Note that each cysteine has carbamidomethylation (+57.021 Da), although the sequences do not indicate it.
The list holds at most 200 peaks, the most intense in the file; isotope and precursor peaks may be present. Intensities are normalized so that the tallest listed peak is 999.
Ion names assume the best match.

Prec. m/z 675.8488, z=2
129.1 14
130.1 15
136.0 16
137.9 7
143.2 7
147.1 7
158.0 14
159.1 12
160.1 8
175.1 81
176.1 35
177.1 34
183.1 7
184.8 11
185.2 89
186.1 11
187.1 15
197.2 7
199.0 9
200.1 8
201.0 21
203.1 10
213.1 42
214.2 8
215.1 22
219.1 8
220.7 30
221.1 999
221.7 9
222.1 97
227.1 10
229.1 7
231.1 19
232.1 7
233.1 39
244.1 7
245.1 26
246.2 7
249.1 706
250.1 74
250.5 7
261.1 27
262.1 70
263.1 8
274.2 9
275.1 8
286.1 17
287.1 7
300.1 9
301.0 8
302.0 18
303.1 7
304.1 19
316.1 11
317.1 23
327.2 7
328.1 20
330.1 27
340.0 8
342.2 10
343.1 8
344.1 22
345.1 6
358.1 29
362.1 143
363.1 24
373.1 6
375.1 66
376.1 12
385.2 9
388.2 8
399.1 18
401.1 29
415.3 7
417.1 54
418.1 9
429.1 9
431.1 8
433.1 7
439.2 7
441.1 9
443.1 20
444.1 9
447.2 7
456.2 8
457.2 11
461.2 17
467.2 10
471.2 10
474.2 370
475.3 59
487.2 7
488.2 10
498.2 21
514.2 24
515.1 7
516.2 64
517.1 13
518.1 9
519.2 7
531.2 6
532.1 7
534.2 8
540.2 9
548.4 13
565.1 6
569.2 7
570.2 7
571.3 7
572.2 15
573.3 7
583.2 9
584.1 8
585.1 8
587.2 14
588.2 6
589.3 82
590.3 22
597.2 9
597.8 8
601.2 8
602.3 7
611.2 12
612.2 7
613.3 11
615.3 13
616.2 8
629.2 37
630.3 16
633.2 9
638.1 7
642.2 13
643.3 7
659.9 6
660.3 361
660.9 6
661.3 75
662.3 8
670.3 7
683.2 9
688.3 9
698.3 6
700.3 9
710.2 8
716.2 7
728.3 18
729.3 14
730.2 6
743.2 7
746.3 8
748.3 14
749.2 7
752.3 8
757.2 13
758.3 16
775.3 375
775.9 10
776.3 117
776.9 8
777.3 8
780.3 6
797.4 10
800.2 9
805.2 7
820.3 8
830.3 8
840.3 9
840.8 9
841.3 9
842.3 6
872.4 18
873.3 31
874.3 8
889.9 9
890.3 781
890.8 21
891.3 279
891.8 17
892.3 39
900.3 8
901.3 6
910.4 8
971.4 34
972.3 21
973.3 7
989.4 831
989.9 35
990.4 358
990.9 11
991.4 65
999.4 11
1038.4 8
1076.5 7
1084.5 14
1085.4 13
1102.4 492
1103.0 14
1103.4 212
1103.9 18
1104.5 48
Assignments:
175.1 → y1
262.1 → y2
375.1 → y3
474.2 → y4
589.3 → y5
660.3 → y6
775.3 → y7
890.3 → y8
989.4 → y9
1102.4 → y10
249.1 → b2
362.1 → b3
245.1 → y2-NH3
358.1 → y3-NH3
873.3 → y8-NH3
971.4 → y9-H2O
344.1 → b3-H2O
221.1 → a2
363.1 → b3 M+1
376.1 → y3 M+1
475.3 → y4 M+1
590.3 → y5 M+1
874.3 → y8-NH3 M+1
Likeliest peptide: TFIVDDADVLSR - 99%
Modifications: none; Monoisotopic mass: 1349.6827 Da; Backbone bonds with an ion: 10 of 11; Protein's organism: Trichodesmium erythraeum; Observed mass: 1349.683 Da

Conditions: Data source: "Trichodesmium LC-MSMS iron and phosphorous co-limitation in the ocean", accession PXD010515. The origin of the sample is Trichodesmium erythraeum IMS101. Trichodesmium erythraeum IMS101 was grown under replete, iron-limited, phosphorus-limited and Fe/P co-limited conditions. Cell lines had been selected under 380 or 750 ppm CO2 for about 7 years. The study compares label-free proteomes across nutrient and CO2 treatments with three biological replicates each. Sample conditions: strain: IMS101. The proteins were cleaved with trypsin. For these measurements the instrument was Orbitrap Fusion. Fragment m/z values are accurate only to about 0.5.